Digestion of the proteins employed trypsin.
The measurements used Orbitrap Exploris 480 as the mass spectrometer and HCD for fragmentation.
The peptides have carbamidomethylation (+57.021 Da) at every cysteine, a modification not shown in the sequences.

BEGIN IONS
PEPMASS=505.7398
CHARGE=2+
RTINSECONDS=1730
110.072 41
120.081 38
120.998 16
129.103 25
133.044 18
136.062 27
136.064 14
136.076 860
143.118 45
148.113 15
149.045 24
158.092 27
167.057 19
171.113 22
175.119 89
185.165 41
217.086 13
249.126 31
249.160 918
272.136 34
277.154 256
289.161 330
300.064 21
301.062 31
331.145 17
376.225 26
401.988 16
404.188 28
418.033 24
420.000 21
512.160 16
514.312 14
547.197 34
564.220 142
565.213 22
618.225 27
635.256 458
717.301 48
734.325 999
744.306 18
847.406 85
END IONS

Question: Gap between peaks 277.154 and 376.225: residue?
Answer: The step is 99.071; valine (V) has residue mass 99.068 and matches it.

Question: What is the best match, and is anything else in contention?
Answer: YIVACDNR - very strong, 99%

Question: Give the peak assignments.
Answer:
Imm-C(cam)	133.04
Imm-Y	136.08
int VA-CO	143.12
y1-NH3	158.09
int VA	171.11
y1	175.12
a2	249.16
y2-NH3	272.14
b2	277.15
y2	289.16
int VAC	331.15
b3	376.23
y3	404.19
y4-NH3	547.20
y4	564.22
y5-NH3	618.23
y5	635.26
y6-NH3	717.30
y6	734.33
y7	847.41

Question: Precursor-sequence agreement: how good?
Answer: Error -0.1 ppm vs. calculated m/z 505.7398.